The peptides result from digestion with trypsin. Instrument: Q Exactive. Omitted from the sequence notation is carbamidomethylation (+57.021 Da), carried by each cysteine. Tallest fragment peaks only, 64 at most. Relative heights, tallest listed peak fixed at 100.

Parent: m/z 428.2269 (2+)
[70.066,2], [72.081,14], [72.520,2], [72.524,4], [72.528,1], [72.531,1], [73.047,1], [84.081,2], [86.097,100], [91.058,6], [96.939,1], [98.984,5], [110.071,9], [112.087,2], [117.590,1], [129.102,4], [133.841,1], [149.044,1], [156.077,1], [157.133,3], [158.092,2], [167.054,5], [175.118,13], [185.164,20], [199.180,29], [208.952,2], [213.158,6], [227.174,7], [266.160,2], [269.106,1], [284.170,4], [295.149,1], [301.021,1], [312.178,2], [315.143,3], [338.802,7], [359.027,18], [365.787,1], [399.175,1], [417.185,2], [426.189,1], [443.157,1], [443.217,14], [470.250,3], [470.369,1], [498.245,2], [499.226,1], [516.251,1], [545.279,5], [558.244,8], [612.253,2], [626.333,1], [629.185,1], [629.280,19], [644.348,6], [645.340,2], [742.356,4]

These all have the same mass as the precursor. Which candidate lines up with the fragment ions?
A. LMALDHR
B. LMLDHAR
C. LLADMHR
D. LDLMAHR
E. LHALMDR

Choose C, LLADMHR. b and y ions matched in the spectrum: 3 for A, 3 for B, 8 for C, 3 for D and 2 for E.

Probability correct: 99%
Annotated peaks: 86.10 [L/I immonium], 199.18 [a2], 629.28 [y5], 443.22 [y3], 175.12 [y1], 110.07 [H immonium], 558.24 [y4], 227.17 [b2], 742.36 [y6], 315.14 [y5++], 612.25 [y5-NH3], 158.09 [y1-NH3], 112.09 [R-NH3 immonium], 312.18 [y2], 269.11 [internal-MH], 295.15 [y2-NH3], 426.19 [y3-NH3]